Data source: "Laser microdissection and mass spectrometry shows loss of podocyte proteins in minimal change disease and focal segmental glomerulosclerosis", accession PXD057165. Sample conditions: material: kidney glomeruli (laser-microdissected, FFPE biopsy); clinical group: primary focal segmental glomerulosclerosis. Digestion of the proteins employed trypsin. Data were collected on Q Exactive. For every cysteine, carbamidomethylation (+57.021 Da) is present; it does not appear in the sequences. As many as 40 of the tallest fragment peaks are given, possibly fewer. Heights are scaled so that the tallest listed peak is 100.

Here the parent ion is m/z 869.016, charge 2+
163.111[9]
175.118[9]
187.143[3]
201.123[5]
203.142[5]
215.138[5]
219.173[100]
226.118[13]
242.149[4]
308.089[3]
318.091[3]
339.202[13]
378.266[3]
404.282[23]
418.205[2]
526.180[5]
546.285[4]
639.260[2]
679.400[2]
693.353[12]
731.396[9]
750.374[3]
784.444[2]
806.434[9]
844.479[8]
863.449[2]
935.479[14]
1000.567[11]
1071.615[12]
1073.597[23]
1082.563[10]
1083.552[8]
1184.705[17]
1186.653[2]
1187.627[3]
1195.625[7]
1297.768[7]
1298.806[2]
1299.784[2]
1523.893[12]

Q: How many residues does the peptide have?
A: Number of residues: 15.

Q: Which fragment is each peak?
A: 175.118 (y1), 418.205 (y3), 731.396 (y6), 844.479 (y7), 1000.567 (y8), 1071.615 (y9), 1184.705 (y10), 1297.768 (y11), 215.138 (b2), 187.143 (a2), 339.202 (internal LPQ)

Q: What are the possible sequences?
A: TLPQLLAK[Formyl]LSILENR - 90%

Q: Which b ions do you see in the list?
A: b2.